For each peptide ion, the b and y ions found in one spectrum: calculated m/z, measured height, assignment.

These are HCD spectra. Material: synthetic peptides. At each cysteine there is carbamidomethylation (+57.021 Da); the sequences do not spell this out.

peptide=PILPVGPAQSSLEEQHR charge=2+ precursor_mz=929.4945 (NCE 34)
175.12 39 [y(1)]
211.14 94 [b(2)]
312.18 7 [y(2)]
324.23 29 [b(3)]
421.28 10 [b(4)]
440.24 7 [y(3)]
520.35 8 [b(5)]
569.28 12 [y(4)]
577.37 6 [b(6)]
641.31 21 [y(11)++]
669.82 33 [y(12)++]
698.32 7 [y(5)]
767.88 54 [y(14)++]
811.41 9 [y(6)]
824.43 22 [y(15)++]
898.44 17 [y(7)]
985.47 42 [y(8)]
1184.57 13 [y(10)]
1281.62 43 [y(11)]
1338.64 77 [y(12)]
1437.71 23 [y(13)]
1534.76 100 [y(14)]
1647.84 8 [y(15)]

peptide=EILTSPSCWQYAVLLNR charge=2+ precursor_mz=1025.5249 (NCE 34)
175.12 39 [y(1)]
243.13 45 [b(2)]
289.16 26 [y(2)]
356.22 10 [b(3)]
402.25 20 [y(3)]
515.33 27 [y(4)]
614.40 16 [y(5)]
685.44 20 [y(6)]
753.88 16 [y(12)++]
848.50 21 [y(7)]
976.56 21 [y(8)]
1162.64 22 [y(9)]
1322.67 11 [y(10)]
1409.70 19 [y(11)]
1506.75 100 [y(12)]
1593.78 29 [y(13)]
1694.83 16 [y(14)]

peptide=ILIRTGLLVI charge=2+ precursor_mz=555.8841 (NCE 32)
132.10 15 [y(1)]
227.18 4 [b(2)]
231.17 15 [y(2)]
384.26 2 [b(7)++]
496.36 2 [b(4)]
654.43 9 [b(6)]
767.51 48 [b(7)]
771.51 2 [y(7)]
880.60 100 [b(8)]
884.59 12 [y(8)]
979.67 22 [b(9)]
997.68 3 [y(9)]

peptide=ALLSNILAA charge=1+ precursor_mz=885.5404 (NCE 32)
161.09 2 [y(2)]
185.13 45 [b(2)]
274.18 5 [y(3)]
298.21 58 [b(3)]
385.24 17 [b(4)]
387.26 1 [y(4)]
499.29 95 [b(5)]
612.37 100 [b(6)]
725.46 11 [b(7)]
796.49 6 [b(8)]

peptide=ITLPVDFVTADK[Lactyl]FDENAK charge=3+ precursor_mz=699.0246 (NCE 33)
147.11 93 [y(1)]
215.14 92 [b(2)]
218.15 62 [y(2)]
332.19 27 [y(3)]
461.24 40 [y(4)]
576.26 69 [y(5)]
723.33 100 [y(6)]
923.45 58 [y(7)]

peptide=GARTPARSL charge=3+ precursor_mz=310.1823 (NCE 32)
129.07 10 [b(2)]
132.10 6 [y(1)]
143.09 6 [b(3)++]
193.61 2 [b(4)++]
219.13 18 [y(2)]
242.14 2 [b(5)++]
272.17 10 [y(5)++]
285.17 53 [b(3)]
322.69 3 [y(6)++]
355.71 5 [b(7)++]
375.24 34 [y(3)]
386.21 21 [b(4)]
399.22 2 [b(8)++]
400.74 8 [y(7)++]
436.26 9 [y(8)++]
446.27 100 [y(4)]
543.32 45 [y(5)]
554.30 2 [b(6)]
644.37 3 [y(6)]

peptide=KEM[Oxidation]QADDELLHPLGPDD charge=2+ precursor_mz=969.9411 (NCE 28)
258.14 2 [b(2)]
346.12 12 [y(3)]
403.15 23 [y(4)]
405.18 3 [b(3)]
516.23 7 [y(5)]
595.27 3 [b(10)++]
604.28 3 [b(5)]
613.28 100 [y(6)]
663.80 15 [b(11)++]
712.33 4 [b(12)++]
719.30 7 [b(6)]
750.34 14 [y(7)]
768.87 21 [b(13)++]
797.38 19 [b(14)++]
834.33 7 [b(7)]
841.37 3 [y(15)++]
863.43 4 [y(8)]
903.42 16 [b(16)++]
905.89 2 [y(16)++]
963.37 3 [b(8)]
976.51 4 [y(9)]
1076.46 4 [b(9)]
1105.55 5 [y(10)]
1189.54 12 [b(10)]
1220.58 5 [y(11)]
1326.60 22 [b(11)]
1335.61 4 [y(12)]
1406.64 3 [y(13)]

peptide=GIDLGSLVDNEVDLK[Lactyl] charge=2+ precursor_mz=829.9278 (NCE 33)
171.11 3 [b(2)]
219.13 11 [y(1)]
286.14 100 [b(3)]
332.22 7 [y(2)]
399.22 22 [b(4)]
456.25 7 [b(5)]
543.28 9 [b(6)]
656.36 12 [b(7)]
755.43 5 [b(8)]
870.46 46 [b(9)]
1003.49 5 [y(8)]

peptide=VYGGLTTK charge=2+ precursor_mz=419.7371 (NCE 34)
147.11 20 [y(1)]
248.16 36 [y(2)]
260.16 1 [y(5)++]
263.14 5 [b(2)]
320.16 1 [b(3)]
349.21 36 [y(3)]
370.20 1 [y(7)++]
377.18 2 [b(4)]
462.29 6 [y(4)]
519.31 11 [y(5)]
576.34 100 [y(6)]
739.40 53 [y(7)]

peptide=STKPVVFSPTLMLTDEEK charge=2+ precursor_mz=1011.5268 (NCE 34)
147.11 84 [y(1)]
276.16 35 [y(2)]
621.27 39 [y(5)]
734.36 38 [y(6)]
865.40 46 [y(7)]
1176.58 94 [y(10)]
1263.61 71 [y(11)]
1410.68 100 [y(12)]
1509.75 54 [y(13)]
1705.87 85 [y(15)]

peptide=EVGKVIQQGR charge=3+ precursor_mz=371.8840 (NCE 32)
175.12 48 [y(1)]
229.12 2 [b(2)]
232.14 58 [y(2)]
360.20 99 [y(3)]
414.76 4 [y(7)++]
443.27 16 [y(8)++]
488.26 100 [y(4)]
601.34 89 [y(5)]
700.41 71 [y(6)]
885.53 1 [y(8)]

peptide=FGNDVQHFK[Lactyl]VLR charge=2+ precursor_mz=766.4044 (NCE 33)
175.12 30 [y(1)]
205.10 12 [b(2)]
288.20 15 [y(2)]
319.14 14 [b(3)]
387.27 16 [y(3)]
434.17 43 [b(4)]
436.26 14 [y(6)++]
500.29 2 [y(7)++]
533.24 7 [b(5)]
549.82 10 [y(8)++]
573.27 1 [b(9)++]
587.39 30 [y(4)]
607.34 8 [y(9)++]
661.29 4 [b(6)]
664.36 10 [y(10)++]
692.87 17 [y(11)++]
734.46 63 [y(5)]
798.35 10 [b(7)]
871.51 100 [y(6)]
945.42 7 [b(8)]
999.57 89 [y(7)]
1098.64 22 [y(8)]
1145.54 13 [b(9)]
1213.67 12 [y(9)]
1244.61 7 [b(10)]
1327.71 5 [y(10)]
1357.69 3 [b(11)]
1384.73 4 [y(11)]

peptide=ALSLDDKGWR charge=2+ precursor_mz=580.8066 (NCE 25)
175.12 6 [y(1)]
185.13 28 [b(2)]
272.16 16 [b(3)]
361.20 2 [y(2)]
388.69 3 [y(6)++]
418.22 10 [y(3)]
445.23 13 [y(7)++]
488.75 100 [y(8)++]
500.27 4 [b(5)]
545.29 25 [y(9)++]
546.31 19 [y(4)]
615.30 5 [b(6)]
661.34 16 [y(5)]
743.39 2 [b(7)]
776.37 24 [y(6)]
800.41 1 [b(8)]
889.45 15 [y(7)]
976.48 60 [y(8)]
986.49 2 [b(9)]